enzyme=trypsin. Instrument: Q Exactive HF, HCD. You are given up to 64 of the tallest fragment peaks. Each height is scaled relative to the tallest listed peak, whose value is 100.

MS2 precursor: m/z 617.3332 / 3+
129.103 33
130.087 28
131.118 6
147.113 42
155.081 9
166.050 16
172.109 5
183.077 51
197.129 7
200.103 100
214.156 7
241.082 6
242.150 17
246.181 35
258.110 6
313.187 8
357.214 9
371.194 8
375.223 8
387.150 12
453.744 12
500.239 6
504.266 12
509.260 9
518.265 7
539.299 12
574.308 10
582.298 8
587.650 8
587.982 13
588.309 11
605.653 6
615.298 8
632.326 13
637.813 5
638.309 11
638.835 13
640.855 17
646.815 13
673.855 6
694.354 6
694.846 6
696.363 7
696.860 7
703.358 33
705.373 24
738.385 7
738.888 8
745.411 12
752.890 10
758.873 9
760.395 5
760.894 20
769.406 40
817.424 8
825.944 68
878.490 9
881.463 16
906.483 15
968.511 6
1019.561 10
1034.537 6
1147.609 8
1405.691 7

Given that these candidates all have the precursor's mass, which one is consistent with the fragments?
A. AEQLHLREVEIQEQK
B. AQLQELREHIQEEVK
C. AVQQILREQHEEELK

Select B (AQLQELREHIQEEVK).

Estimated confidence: 99%
Fragment annotation: 147.113: y1; 246.181: y2; 375.223: y3; 504.266: y4; 632.326: y5; 745.411: y6; 640.855: y10++; 705.373: y11++; 769.406: y12++; 825.944: y13++; 200.103: b2; 313.187: b3; 968.511: b8; 738.385: b12++; 129.103: y1-H2O; 130.087: y1-NH3; 357.214: y3-H2O; 615.298: y5-NH3; 696.363: y11-H2O++; 696.860: y11-NH3++; 760.395: y12-H2O++; 760.894: y12-NH3++; 817.424: y13-NH3++; 881.463: y14-NH3++; 183.077: b2-NH3; 172.109: a2; 214.156: internal QL-CO; 242.150: internal QL; 258.110: internal QE; 371.194: internal LQE; 387.150: internal QEE; 500.239: internal IQEE; 738.888: b12++ isotope